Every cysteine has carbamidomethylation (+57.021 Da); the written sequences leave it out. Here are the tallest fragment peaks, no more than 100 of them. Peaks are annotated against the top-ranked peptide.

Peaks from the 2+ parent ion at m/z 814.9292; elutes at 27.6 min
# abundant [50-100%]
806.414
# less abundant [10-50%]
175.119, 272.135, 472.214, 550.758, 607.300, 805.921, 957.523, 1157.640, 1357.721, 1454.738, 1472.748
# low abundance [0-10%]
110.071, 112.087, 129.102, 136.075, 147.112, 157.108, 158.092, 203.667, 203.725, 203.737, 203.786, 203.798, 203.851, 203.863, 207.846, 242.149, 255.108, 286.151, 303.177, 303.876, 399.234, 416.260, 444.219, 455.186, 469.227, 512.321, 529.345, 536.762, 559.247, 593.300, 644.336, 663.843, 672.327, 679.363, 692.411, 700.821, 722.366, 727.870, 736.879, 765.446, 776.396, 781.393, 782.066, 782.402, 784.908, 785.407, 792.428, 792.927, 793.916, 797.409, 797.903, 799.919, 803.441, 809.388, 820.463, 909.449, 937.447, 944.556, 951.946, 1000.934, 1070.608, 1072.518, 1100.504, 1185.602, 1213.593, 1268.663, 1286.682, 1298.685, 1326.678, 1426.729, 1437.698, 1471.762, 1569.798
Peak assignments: 110.071: imm. H; 112.087: imm. R-NH3; 136.075: imm. Y; 157.108: y1-H2O; 158.092: y1-NH3; 175.119: y1; 242.149: internal LQ; 255.108: b2-NH3; 272.135: b2; 286.151: y2-NH3; 303.177: y2; 399.234: y3-NH3; 416.260: y3; 444.219: a4; 455.186: b4-NH3; 469.227: b8++; 472.214: b4; 512.321: y4-NH3; 529.345: y4; 550.758: b9++; 559.247: b5; 607.300: b10++; 644.336: a6; 663.843: b11++; 672.327: b6; 679.363: y11++; 692.411: y5; 727.870: b12++; 736.879: y12++; 781.393: a7; 803.441: y6-NH3; 805.921: p-H2O++; 806.414: p-NH3++; 809.388: b7; 820.463: y6; 909.449: a8; 937.447: b8; 957.523: y7; 1070.608: y8; 1072.518: a9; 1100.504: b9; 1157.640: y9; 1185.602: a10; 1213.593: b10; 1268.663: y10-H2O; 1286.682: y10; 1298.685: a11; 1326.678: b11; 1357.721: y11; 1437.698: b12-NH3; 1454.738: b12; 1472.748: y12
Best candidate: RDAESIHQYLLQR (99%)
Modified residues: none
Monoisotopic mass: 1627.8431 Da
Share of listed intensity explained: 78%
Backbone bonds with an ion: 12 of 12
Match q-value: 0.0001
Protein: Puromycin-sensitive aminopeptidase (NPEPPS, P55786)
Location: 900-912
Measured neutral mass: 1627.844 Da

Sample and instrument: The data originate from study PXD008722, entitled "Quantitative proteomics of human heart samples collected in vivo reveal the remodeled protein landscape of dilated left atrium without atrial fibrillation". Species of origin: Homo sapiens. Recorded for this sample: material: right atrium biopsy; clinical group: mitral valve regurgitation; fraction: 9. Digestion protease: trypsin. Precursors were fragmented using HCD; instrument: Q Exactive.